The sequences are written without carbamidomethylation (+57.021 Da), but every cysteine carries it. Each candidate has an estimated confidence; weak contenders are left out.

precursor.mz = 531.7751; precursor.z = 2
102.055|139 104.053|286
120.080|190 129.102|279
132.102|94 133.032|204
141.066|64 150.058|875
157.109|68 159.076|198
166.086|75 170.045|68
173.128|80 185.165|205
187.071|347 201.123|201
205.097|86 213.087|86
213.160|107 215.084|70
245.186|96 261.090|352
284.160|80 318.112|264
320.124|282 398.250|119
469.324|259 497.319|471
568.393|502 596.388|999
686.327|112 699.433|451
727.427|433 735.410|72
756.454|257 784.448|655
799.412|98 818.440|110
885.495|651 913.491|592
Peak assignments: 150.058 is y_1+ +M, 398.250 is b_3+ +RQL, 497.319 is b_4+ +V, 596.388 is b_5+ +V, 727.427 is b_6+ +M, 784.448 is b_7+ +G, 913.491 is b_8+ +E, 261.090 is y_2-H2O+, 318.112 is y_3-H2O+, 469.324 is a_4+, 568.393 is a_5+, 699.433 is a_6+, 756.454 is a_7+, 885.495 is a_8+, 159.076 is int(GE-CO), 185.165 is int(LV-CO), 187.071 is int(GE), 213.160 is int(LV), 102.055 is Imm-E, 104.053 is Imm-M
Best candidate: RQLVVMGEM
Confidence: 99%
Mods: none; Formula: C44H79N13O13S2; Error: -0.5 ppm; Backbone bonds with an ion: 6 of 8; From protein: Vitellogenin-6 (vit-6, P18948); Taxon: Caenorhabditis elegans; Observed mass: 1061.536 Da; Order not fixed by the main ion series: R1-L3

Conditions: This one is from Caenorhabditis elegans. Recorded for this sample: strain: syp-4::ha(ie29); gfp::cosa-1(meIs8); genotype: HA-tagged SYP-4, GFP-tagged COSA-1; material: meiotic nuclei from germline; time: young adult (48 hours after L1); medium: peptone-enriched nematode growth medium with E. coli OP50; treatment: bait: anti-HA antibody (SYP-4::HA); extract: anti-HA immunoprecipitation, in-gel digestion. The protein sample was treated with chymotrypsin for digestion.